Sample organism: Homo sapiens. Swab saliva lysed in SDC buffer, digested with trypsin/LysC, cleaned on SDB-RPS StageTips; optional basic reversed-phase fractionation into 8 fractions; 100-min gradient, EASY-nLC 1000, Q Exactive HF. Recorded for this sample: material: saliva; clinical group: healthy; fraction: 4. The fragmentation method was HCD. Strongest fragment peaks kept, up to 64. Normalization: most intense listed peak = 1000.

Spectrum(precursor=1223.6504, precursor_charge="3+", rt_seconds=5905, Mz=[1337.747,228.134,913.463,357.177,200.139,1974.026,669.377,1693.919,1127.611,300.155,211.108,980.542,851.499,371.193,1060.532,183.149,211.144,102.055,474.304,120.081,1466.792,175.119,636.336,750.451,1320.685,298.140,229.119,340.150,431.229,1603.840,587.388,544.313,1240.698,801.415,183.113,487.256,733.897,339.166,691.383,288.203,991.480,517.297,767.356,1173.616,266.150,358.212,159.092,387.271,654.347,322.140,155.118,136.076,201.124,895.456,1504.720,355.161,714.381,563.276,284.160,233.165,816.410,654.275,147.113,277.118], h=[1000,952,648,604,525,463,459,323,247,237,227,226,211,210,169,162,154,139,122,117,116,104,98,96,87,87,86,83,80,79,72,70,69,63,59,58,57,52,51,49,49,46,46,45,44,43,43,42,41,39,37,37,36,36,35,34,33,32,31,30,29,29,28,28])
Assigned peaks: [(175.119, "y1"), (288.203, "y2"), (387.271, "y3"), (474.304, "y4"), (587.388, "y5"), (750.451, "y6"), (851.499, "y7"), (980.542, "y8"), (1127.611, "y9"), (1240.698, "y10"), (1337.747, "y11"), (669.377, "y11 2+"), (1466.792, "y12"), (733.897, "y12 2+"), (1693.919, "y14"), (102.055, "a1"), (339.166, "int. NLE-H2O"), (357.177, "int. NLE"), (358.212, "int. PLF"), (487.256, "int. EPLF"), (120.081, "immonium F"), (136.076, "immonium Y"), (159.092, "immonium W")]
Best candidate: ETKWNLLQQQTTTTSSKNLEPLFETYLSVLR
How sure: 90%
Other possibilities: nothing close
Molecular formula: C164H262N42O53 | Calculated monoisotopic mass: 3667.9097 Da | Intensity explained: 45% | Cleavages seen: 13 of 30 | Precursor neutral mass: 3667.929 Da | Residues the ladder does not order: E1-K17, N18-L19